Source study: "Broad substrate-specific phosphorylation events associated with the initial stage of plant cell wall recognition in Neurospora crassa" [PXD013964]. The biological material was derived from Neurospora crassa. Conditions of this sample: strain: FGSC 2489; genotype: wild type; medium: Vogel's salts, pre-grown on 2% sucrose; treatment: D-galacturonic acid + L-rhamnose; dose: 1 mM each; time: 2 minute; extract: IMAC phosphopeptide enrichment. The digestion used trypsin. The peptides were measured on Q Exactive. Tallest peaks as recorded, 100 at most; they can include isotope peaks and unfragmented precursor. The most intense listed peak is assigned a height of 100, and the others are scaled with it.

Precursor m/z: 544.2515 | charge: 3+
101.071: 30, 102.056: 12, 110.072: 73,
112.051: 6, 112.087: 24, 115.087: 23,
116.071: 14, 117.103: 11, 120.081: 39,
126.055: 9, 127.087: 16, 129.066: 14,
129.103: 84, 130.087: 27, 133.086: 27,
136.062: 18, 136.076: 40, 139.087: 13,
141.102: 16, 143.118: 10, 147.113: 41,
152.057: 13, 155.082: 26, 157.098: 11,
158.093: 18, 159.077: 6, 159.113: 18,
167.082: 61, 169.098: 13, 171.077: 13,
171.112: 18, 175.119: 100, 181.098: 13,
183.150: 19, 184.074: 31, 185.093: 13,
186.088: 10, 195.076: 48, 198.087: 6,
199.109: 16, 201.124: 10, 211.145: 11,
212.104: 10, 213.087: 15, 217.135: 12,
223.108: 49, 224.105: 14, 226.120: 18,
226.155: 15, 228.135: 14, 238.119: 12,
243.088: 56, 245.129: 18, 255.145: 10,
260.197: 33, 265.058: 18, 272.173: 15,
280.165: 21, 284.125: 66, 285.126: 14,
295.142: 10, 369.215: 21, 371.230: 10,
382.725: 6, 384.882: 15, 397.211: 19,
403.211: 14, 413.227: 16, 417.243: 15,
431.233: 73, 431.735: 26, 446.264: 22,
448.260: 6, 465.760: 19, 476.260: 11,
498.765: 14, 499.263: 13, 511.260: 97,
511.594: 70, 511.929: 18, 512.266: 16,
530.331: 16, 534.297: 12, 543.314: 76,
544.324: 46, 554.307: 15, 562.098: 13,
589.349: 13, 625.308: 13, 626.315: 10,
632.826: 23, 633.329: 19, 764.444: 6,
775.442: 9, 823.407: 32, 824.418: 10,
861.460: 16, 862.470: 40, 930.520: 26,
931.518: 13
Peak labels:
- 175.119: y1 +R
- 417.243: y3 +LE
- 530.331: y4 +L
- 764.444: y6 +PH
- 382.725: y6^2
- 129.066: b2 +GA
- 226.120: b3 +P
- 158.093: y1-NH3
- 930.520: y8-H3PO4
- 465.760: y8-H3PO4^2
- 295.142: b4-H3PO4
- 101.071: a2
- 102.056: Imm-E
- 110.072: Imm-H
- 112.087: Imm-R-NH3
- 931.518: y8-H3PO4 M+1
Candidate peptides:
1. GAPS(ph)PLPS(ph)PHLLER, probability 0.99
Mods: phosphorylation on S4 and phosphorylation on S8 | Molecular formula: C66H109N19O25P2 | Monoisotopic mass: 1629.7317 Da | Precursor mass error: +0.6 ppm | Intensity explained: 17% | Bond coverage: 6 of 13 | Species: Neurospora crassa | Observed mass: 1629.733 Da